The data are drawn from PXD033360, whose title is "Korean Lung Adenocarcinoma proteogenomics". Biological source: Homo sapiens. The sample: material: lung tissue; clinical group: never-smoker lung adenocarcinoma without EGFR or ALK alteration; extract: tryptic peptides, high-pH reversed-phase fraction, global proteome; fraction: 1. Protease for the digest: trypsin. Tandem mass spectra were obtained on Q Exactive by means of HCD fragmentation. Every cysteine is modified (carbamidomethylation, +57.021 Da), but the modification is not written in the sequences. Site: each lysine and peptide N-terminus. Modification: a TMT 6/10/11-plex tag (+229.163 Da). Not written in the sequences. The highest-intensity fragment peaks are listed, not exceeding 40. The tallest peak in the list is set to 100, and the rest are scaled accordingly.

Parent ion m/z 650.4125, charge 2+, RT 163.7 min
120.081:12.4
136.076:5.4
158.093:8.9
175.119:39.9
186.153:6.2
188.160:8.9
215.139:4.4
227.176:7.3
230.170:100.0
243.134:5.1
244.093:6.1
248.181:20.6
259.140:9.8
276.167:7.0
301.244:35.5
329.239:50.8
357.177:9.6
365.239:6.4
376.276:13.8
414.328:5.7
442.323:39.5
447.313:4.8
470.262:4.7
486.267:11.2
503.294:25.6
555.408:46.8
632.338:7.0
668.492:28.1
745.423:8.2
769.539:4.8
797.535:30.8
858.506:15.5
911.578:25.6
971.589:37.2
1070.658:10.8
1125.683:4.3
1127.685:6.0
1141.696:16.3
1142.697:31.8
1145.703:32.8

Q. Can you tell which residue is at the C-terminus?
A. Arginine (R)

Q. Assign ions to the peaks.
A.
ion	m/z
y1-NH3	158.093
y1	175.119
int. LT	215.139
int. IL	227.176
tag ion	230.170
int. LE	243.134
int. EN	244.093
y2-NH3	259.140
y2	276.167
a1	301.244
b1	329.239
int. LEN	357.177
a2	414.328
b2	442.323
int. LLEN	470.262
y4-NH3	486.267
y4	503.294
b3	555.408
y5	632.338
b4	668.492
y6	745.423
a5	769.539
b5	797.535
y7	858.506
b6	911.578
y8	971.589

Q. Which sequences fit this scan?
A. VILLENLTR
Conf.: 99%

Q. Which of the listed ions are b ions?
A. b1, b2, b3, b4, b5 and b6.

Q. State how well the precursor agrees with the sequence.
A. The calculated m/z is 650.4135, so the error is -1.6 ppm.

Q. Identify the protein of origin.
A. Cullin-7 (CUL7, Q14999), residues 932 to 940.